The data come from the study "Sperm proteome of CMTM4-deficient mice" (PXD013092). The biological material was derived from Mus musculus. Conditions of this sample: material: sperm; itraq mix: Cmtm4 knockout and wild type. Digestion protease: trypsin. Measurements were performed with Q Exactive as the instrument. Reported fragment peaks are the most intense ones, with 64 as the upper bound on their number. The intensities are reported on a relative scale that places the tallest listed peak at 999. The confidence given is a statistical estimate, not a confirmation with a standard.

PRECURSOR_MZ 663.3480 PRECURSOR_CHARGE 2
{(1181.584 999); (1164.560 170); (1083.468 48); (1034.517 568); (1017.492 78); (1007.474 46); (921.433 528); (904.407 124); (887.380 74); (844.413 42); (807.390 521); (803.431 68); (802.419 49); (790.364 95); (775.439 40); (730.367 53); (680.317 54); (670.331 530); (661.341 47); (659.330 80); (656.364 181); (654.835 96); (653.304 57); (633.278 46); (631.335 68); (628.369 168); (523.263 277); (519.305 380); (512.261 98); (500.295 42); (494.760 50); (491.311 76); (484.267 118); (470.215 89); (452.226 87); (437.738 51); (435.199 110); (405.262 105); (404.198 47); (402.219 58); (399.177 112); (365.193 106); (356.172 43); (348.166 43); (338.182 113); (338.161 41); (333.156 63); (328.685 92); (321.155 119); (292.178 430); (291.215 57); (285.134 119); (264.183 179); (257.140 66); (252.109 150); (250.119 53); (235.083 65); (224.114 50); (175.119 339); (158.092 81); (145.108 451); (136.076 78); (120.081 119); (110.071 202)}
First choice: [iTRAQ4plex]-FLNHFANYR 0.99
Modifications: an iTRAQ 4-plex tag on the N-terminus | Chemical formula: C60[13C]3H88N17[15N]O14 | Calculated monoisotopic mass: 1324.6798 Da | Precursor error: +1.2 ppm | Intensity explained: 77% | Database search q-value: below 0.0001 | From protein: NADH dehydrogenase [ubiquinone] 1 alpha subcomplex subunit 9, mitochondrial (Ndufa9, Q9DC69) | Location: 213-221 | Organism: Mus musculus | Observed mass: 1324.681 Da
Labelled peaks: 110.071 immonium H, 120.081 immonium F, 136.076 immonium Y, 145.108 whole tag, 158.092 y(1)-NH3, 175.119 y(1), 224.114 NH-CO internal, 252.109 NH internal, 257.140 HF-CO internal, 264.183 a(1), 285.134 HF internal, 292.178 b(1), 321.155 y(2)-NH3, 328.685 b(4)++, 333.156 FAN internal, 338.182 y(2), 356.172 HFA internal, 365.193 LNH internal, 399.177 NHF internal, 402.219 b(5)++, 404.198 y(6)++, 405.262 b(2), 435.199 y(3)-NH3, 437.738 b(6)++, 452.226 y(3), 470.215 NHFA internal, 491.311 a(3), 494.760 b(7)++, 512.261 LNHF internal, 519.305 b(3), 523.263 y(4), 628.369 a(4), 653.304 y(5)-NH3, 654.835 parent-NH3++, 656.364 b(4), 670.331 y(5), 775.439 a(5), 790.364 y(6)-NH3, 803.431 b(5), 807.390 y(6), 904.407 y(7)-NH3, 921.433 y(7), 1017.492 y(8)-NH3, 1034.517 y(8)